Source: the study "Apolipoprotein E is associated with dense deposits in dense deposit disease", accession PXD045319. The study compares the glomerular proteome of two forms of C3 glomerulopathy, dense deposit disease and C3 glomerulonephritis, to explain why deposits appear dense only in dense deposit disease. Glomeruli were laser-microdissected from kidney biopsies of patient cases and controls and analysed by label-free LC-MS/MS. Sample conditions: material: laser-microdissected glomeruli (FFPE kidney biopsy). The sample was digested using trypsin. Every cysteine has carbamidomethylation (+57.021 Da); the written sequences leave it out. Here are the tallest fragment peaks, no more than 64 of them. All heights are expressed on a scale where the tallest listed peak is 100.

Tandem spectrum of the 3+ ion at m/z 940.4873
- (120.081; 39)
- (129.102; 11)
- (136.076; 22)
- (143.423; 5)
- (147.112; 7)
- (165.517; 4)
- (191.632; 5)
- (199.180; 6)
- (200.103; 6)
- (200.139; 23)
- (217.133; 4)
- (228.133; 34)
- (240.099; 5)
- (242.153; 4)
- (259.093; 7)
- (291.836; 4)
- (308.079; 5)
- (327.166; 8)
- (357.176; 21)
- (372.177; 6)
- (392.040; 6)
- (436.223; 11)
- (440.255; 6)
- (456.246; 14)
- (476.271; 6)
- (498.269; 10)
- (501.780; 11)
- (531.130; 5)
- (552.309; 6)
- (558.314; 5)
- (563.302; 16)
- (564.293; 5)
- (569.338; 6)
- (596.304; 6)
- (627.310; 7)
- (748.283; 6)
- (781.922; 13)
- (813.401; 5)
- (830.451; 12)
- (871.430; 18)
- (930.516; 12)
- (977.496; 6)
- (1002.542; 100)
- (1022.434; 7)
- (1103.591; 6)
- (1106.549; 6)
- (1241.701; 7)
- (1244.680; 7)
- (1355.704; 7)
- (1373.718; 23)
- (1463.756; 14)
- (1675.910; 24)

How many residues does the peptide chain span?
24 residues long.

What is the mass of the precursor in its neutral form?
M = (m/z − 1.00728) × 3 = 2818.440 Da.

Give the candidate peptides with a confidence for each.
1. NLEVLNFFNNQIEELPTQISSLQ(deam)K [highly likely, 95%]

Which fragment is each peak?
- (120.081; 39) F immonium
- (129.102; 11) y1-H2O
- (136.076; 22) none
- (143.423; 5) none
- (147.112; 7) y1
- (165.517; 4) none
- (191.632; 5) none
- (199.180; 6) none
- (200.103; 6) none
- (200.139; 23) a2
- (217.133; 4) none
- (228.133; 34) b2
- (240.099; 5) none
- (242.153; 4) none
- (259.093; 7) internal EE
- (291.836; 4) none
- (308.079; 5) none
- (327.166; 8) internal PTQ
- (357.176; 21) b3
- (372.177; 6) internal IEE
- (392.040; 6) none
- (436.223; 11) none
- (440.255; 6) none
- (456.246; 14) b4
- (476.271; 6) y4
- (498.269; 10) none
- (501.780; 11) y9++
- (531.130; 5) none
- (552.309; 6) b5-NH3
- (558.314; 5) y10++
- (563.302; 16) y5
- (564.293; 5) none
- (569.338; 6) b5
- (596.304; 6) none
- (627.310; 7) none
- (748.283; 6) none
- (781.922; 13) none
- (813.401; 5) b7-NH3
- (830.451; 12) b7
- (871.430; 18) none
- (930.516; 12) none
- (977.496; 6) b8
- (1002.542; 100) y9
- (1022.434; 7) none
- (1103.591; 6) none
- (1106.549; 6) none
- (1241.701; 7) none
- (1244.680; 7) y11
- (1355.704; 7) y12-H2O
- (1373.718; 23) y12
- (1463.756; 14) none
- (1675.910; 24) none

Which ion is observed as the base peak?
The peak at m/z 1002.542 belongs to y9, i.e. the last 9 residues (PTQISSLQK), charge 1+.

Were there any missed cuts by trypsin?
Missed cleavages: none.

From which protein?
Ras suppressor protein 1 (RSU1, Q15404), residues 64 to 87.

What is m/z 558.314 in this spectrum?
m/z 558.314, ion y10++, the last 10 residues (LPTQISSLQK), charge 2+.